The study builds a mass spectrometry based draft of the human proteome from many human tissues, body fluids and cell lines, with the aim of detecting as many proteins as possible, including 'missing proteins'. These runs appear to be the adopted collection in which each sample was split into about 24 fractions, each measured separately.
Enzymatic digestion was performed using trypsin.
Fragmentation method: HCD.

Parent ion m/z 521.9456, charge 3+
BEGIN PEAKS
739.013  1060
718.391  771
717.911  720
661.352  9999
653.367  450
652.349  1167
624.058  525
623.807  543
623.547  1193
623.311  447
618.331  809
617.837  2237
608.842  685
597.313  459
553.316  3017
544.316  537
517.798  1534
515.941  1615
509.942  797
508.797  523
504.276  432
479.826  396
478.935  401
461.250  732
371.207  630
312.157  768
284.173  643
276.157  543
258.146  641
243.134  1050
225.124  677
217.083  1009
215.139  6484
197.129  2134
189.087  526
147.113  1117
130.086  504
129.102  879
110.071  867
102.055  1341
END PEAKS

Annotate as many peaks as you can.
- y1 +K, 147.11
- y2 +H, 284.17
- y3 +S, 371.21
- y8²⁺, 461.25
- y9²⁺ +L, 517.80
- y10²⁺ +A, 553.32
- y11²⁺ +E, 617.84
- y12²⁺ +S, 661.35
- y13³⁺ +L, 478.94
- b2 +EL, 243.13
- b11²⁺, 597.31
- y1-H2O, 129.10
- y1-NH3, 130.09
- y9-H2O²⁺, 508.80
- y10-H2O²⁺, 544.32
- y12-H2O²⁺, 652.35
- b2-H2O, 225.12
- b3-H2O, 312.16
- a1, 102.06
- a2, 215.14
- precursor-H2O³⁺, 515.94
- internal SE-CO, 189.09
- internal SE, 217.08
- Imm-H, 110.07

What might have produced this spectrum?
ELSEALTRHGVSHK
Estimated probability: 99%
Could also be: none